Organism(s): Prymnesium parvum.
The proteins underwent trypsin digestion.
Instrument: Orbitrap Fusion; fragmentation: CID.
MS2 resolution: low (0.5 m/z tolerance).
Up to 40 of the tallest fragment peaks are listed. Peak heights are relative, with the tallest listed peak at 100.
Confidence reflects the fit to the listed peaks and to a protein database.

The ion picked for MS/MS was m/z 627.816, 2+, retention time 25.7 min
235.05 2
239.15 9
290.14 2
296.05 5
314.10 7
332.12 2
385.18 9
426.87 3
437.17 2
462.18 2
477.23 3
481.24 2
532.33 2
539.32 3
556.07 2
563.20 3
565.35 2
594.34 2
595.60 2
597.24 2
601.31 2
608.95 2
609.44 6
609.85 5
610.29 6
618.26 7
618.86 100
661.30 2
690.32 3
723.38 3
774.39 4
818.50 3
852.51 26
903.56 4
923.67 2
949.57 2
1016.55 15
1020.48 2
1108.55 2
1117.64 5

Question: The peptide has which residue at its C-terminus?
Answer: Lysine, symbol K.

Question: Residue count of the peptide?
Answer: Residue count: 10.

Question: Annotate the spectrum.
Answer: y4 at 532.33 | y5 +E at 661.30 | y6 +L at 774.39 | y7 +E at 903.56 | y8 +L at 1016.55 | y9 +T at 1117.64 | b2 +HT at 239.15 | b4 +LE at 481.24 | b5 +L at 594.34 | b6 +E at 723.38 | b9 +QQE at 1108.55 | precursor-H2O++ at 618.86

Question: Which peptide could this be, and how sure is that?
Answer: HTLELEQQEK (prob. 99%)

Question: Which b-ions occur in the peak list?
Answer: b2, b4, b5, b6 and b9.

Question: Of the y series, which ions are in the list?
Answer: y4, y5, y6, y7, y8 and y9.